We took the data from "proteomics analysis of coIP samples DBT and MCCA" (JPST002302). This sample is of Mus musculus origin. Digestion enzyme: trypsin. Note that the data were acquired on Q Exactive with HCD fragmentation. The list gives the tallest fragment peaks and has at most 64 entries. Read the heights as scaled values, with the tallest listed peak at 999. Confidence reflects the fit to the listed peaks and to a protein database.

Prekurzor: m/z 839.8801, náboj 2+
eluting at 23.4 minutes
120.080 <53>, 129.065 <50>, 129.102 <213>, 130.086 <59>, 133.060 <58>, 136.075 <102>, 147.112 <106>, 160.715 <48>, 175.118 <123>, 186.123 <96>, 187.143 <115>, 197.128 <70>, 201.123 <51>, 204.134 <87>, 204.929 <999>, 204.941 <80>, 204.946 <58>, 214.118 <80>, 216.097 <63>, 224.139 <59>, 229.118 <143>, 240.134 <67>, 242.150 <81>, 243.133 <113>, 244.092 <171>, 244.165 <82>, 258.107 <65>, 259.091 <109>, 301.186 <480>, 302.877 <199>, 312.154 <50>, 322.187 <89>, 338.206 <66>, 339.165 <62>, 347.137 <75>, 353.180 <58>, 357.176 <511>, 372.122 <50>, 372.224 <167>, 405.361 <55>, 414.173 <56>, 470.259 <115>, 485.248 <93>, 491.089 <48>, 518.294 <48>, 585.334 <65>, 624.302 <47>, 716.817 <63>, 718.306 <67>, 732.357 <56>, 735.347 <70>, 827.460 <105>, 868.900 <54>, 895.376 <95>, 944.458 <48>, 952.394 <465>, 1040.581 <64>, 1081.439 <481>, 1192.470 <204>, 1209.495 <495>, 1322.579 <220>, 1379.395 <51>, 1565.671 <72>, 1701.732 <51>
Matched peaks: nothing assigned
Interpretation: not identified
Observed mass: 1677.746 Da